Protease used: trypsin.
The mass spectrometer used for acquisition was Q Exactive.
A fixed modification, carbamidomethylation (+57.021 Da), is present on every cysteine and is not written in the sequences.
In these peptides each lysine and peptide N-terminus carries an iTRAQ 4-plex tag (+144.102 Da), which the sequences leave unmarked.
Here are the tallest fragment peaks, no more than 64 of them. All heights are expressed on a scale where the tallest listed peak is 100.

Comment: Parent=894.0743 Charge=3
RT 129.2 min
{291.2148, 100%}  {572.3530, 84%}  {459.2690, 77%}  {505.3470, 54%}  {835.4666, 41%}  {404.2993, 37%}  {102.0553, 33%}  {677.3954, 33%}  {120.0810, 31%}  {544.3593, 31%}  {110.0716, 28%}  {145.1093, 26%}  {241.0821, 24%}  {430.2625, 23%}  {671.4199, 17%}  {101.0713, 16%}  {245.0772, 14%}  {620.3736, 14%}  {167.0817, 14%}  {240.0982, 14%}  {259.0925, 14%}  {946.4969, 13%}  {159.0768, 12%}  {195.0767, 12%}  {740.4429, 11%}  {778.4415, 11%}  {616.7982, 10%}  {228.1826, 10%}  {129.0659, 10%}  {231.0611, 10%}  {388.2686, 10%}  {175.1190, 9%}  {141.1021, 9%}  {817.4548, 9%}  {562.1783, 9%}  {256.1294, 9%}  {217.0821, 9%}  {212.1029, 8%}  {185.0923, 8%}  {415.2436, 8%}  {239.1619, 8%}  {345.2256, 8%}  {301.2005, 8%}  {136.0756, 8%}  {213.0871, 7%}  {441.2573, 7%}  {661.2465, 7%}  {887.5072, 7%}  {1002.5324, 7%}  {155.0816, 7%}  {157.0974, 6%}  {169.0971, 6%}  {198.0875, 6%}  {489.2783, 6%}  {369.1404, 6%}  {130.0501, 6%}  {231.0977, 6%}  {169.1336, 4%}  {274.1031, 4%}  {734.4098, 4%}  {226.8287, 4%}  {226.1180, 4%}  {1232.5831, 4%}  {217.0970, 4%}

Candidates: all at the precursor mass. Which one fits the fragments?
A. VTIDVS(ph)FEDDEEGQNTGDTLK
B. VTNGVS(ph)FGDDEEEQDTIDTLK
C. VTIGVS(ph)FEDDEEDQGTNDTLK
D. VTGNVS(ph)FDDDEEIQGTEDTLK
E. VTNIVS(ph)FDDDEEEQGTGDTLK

Answer: E
Matched b and y ion counts: 7 for A, 6 for B, 7 for C, 5 for D and 11 for E.

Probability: 99%
Identified fragments:
- y1+, 291.2148
- b4+, 572.3530
- b3+, 459.2690
- y3+, 505.3470
- y7+, 835.4666
- y2+, 404.2993
- immonium E, 102.0553
- y5+, 677.3954
- immonium F, 120.0810
- a4+, 544.3593
- cleaved tag, 145.1093
- internal-EE-H2O, 241.0821
- b5+, 671.4199
- immonium Q, 101.0713
- internal-DE, 245.0772
- y4+, 620.3736
- internal-EE, 259.0925
- y8-NH3+, 946.4969
- internal-GT, 159.0768
- b6-H3PO4+, 740.4429
- y6+, 778.4415
- internal-DD, 231.0611
- y7-H2O+, 817.4548
- internal-DT, 217.0821
- b2+, 345.2256
- b3-H2O+, 441.2573
- b7-H3PO4+, 887.5072
- b8-H3PO4+, 1002.5324
- internal-EE-CO, 231.0977
- internal-TGD, 274.1031
- b10-H3PO4+, 1232.5831